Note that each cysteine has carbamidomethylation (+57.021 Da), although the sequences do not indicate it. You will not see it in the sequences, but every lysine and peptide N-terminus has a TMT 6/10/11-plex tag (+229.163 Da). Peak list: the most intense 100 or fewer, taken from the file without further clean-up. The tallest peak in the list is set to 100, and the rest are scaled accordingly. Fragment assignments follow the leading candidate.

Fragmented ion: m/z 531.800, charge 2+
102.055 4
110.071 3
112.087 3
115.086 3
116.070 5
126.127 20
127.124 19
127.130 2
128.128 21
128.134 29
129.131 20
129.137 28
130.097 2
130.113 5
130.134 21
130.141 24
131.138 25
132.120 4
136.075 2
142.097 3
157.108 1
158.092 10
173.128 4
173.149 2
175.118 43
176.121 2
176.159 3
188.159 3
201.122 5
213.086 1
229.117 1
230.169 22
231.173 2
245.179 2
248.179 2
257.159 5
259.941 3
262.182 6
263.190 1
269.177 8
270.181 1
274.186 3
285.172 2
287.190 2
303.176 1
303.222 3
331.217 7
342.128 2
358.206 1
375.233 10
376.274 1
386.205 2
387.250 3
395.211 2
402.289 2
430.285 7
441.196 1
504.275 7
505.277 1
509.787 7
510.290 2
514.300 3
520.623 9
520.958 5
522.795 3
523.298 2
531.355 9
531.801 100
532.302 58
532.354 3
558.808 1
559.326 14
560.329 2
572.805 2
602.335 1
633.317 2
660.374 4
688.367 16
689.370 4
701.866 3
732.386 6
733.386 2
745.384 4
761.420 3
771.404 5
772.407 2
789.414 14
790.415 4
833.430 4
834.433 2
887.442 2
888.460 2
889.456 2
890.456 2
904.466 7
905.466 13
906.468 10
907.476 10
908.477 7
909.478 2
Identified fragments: 175.118 -> y1, 274.186 -> y2, 375.233 -> y3, 504.275 -> y4, 633.317 -> y5, 732.386 -> y6, 331.217 -> b1, 430.285 -> b2, 559.326 -> b3, 688.367 -> b4, 789.414 -> b5, 157.108 -> y1-H2O, 158.092 -> y1-NH3, 257.159 -> y2-NH3, 358.206 -> y3-NH3, 771.404 -> b5-H2O, 303.222 -> a1, 402.289 -> a2, 660.374 -> a4, 761.420 -> a5, 522.795 -> prec-H2O^2, 531.801 -> prec^2, 173.128 -> int. TV-CO, 201.122 -> int. TV, 229.117 -> int. VE, 102.055 -> imm. E, 112.087 -> imm. R-NH3, 230.169 -> tag ion, 126.127 -> reporter ion, 127.124 -> reporter ion, 127.130 -> reporter ion, 128.128 -> reporter ion, 128.134 -> reporter ion, 129.131 -> reporter ion, 129.137 -> reporter ion, 130.134 -> reporter ion, 130.141 -> reporter ion, 131.138 -> reporter ion, 176.121 -> y1 13C, 231.173 -> tag ion 13C, 505.277 -> y4 13C, 523.298 -> prec-H2O^2 13C, 532.302 -> prec^2 13C, 560.329 -> b3 13C, 689.370 -> b4 13C, 733.386 -> y6 13C, 772.407 -> b5-H2O 13C, 790.415 -> b5 13C
Match: TVEETVR
How sure: confident
Mods: only the fixed ones; Elemental formula: C42[13C]4H80N11[15N]O16; Theoretical neutral mass: 1061.5920 Da; Cleavages seen: 6 of 6; Source protein: Threonine--tRNA ligase 1, cytoplasmic (Tars1, Q9D0R2); Residues: 699-705

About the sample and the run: Sample from Mus musculus. Affinity purification of biotin-tagged PI3K p110δ from primary mouse CD4+ T cells, compared with control purifications from BirA-only mice, identifies the p110δ interactome. Purifications from unstimulated and TCR-stimulated cells were compared, and the interactome of naïve CD4+ T cells was compared with that of IL-2-expanded T cell blasts. Three independent experiments were TMT10plex-labelled and pooled. Digestion protease: trypsin. Fragmentation: HCD; instrument: Q Exactive Plus.